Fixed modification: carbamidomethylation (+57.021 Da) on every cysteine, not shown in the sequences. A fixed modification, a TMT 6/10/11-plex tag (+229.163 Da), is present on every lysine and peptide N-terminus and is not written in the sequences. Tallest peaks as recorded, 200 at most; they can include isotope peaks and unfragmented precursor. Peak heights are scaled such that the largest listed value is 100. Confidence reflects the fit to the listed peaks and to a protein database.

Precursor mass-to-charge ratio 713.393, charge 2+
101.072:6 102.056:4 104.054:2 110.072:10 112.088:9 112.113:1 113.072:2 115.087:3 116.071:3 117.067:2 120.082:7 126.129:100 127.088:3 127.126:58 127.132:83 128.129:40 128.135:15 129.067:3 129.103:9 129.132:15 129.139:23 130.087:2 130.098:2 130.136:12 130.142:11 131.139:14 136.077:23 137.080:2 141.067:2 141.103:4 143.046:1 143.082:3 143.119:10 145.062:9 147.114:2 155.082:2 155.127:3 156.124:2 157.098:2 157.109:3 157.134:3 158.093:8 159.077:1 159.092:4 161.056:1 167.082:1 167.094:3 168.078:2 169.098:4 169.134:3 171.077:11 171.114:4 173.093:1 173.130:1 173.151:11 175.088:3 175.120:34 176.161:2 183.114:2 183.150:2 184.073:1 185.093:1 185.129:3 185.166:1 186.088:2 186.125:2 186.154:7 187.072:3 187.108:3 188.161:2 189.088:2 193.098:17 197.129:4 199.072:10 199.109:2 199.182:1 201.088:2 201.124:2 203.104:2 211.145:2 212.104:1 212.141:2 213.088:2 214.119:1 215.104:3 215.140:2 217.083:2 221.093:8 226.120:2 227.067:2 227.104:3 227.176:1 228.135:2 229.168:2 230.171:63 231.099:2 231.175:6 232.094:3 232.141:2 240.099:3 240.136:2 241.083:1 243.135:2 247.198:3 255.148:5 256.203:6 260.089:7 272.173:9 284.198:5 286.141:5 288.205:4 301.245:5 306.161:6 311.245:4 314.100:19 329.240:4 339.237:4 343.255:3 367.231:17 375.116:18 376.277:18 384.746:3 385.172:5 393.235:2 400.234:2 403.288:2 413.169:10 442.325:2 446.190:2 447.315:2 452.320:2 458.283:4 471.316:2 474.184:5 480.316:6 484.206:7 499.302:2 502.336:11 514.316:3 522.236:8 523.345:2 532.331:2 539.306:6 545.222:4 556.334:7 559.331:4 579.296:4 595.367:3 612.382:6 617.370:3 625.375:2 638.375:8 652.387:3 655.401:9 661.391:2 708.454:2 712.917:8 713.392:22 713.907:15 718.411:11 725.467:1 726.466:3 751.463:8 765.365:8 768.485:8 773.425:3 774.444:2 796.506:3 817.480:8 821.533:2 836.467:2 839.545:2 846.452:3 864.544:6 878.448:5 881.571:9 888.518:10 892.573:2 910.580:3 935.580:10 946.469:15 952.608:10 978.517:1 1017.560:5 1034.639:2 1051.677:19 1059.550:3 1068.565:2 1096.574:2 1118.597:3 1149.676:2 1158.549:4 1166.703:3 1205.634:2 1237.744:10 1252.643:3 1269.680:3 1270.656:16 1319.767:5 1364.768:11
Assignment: HIPVLDSEMR, 90%
Mods: only the fixed ones
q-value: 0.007
From protein: Amino acid aldolase or racemase (H16_B1211, Q0K1X3)
Residues: 404-413
Organism: Cupriavidus necator
Precursor neutral mass: 1424.771 Da
Residues the ladder does not order: P3-D6, S7-E8
Fragment assignments: [(175.12, "y(1)"), (306.16, "y(2)"), (522.24, "y(4)"), (946.47, "y(8)"), (1059.55, "y(9)"), (367.23, "b(1)"), (480.32, "b(2)"), (157.11, "y(1)-H2O"), (158.09, "y(1)-NH3"), (339.24, "a(1)"), (452.32, "a(2)"), (713.39, "parent²⁺"), (102.06, "imm. E"), (104.05, "imm. M"), (110.07, "imm. H"), (112.09, "imm. R-NH3"), (230.17, "whole tag"), (126.13, "tag reporter"), (127.13, "tag reporter"), (127.13, "tag reporter"), (128.13, "tag reporter"), (128.14, "tag reporter"), (129.13, "tag reporter"), (129.14, "tag reporter"), (130.14, "tag reporter"), (130.14, "tag reporter"), (131.14, "tag reporter"), (231.18, "whole tag 13C")]

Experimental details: Sample from Cupriavidus necator H16. Conditions of this sample: strain: H16; material: cells. Peptides were produced with trypsin as the protease. Instrument for these spectra: Q Exactive. Fragment peaks have been charge-reduced to 1+ wherever their charge could be determined.